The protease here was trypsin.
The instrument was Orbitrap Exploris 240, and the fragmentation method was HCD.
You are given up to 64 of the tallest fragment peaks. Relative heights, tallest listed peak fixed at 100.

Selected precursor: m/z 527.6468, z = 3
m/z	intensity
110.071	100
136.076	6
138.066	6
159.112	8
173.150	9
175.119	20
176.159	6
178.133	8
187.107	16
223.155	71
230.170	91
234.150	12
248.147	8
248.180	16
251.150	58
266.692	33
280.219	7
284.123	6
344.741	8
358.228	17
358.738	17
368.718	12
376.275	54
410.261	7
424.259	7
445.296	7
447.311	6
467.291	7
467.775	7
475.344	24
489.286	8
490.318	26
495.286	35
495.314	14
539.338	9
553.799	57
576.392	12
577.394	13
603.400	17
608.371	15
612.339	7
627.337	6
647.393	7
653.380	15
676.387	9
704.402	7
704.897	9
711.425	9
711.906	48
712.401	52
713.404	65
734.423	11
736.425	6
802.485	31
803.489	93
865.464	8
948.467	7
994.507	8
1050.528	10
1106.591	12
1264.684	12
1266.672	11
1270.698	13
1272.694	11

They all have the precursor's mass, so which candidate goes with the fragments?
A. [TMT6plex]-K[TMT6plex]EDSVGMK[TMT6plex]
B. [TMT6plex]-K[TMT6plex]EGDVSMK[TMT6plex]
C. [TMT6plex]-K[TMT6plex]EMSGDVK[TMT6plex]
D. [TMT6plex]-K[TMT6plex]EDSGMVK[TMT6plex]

Option C: [TMT6plex]-K[TMT6plex]EMSGDVK[TMT6plex]. How many b and y ions does each candidate match? 4 for A, 4 for B, 11 for C and 7 for D.

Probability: 99%
Peak labels: 230.17 is cleaved tag | 553.80 is b6^2+ | 376.28 is y1 | 475.34 is y2 | 358.74 is b2^2+ | 1106.59 is b6 | 734.42 is y5 | 994.51 is y7 | 865.46 is y6 | 647.39 is y4 | 467.78 is b4^2+ | 424.26 is b3^2+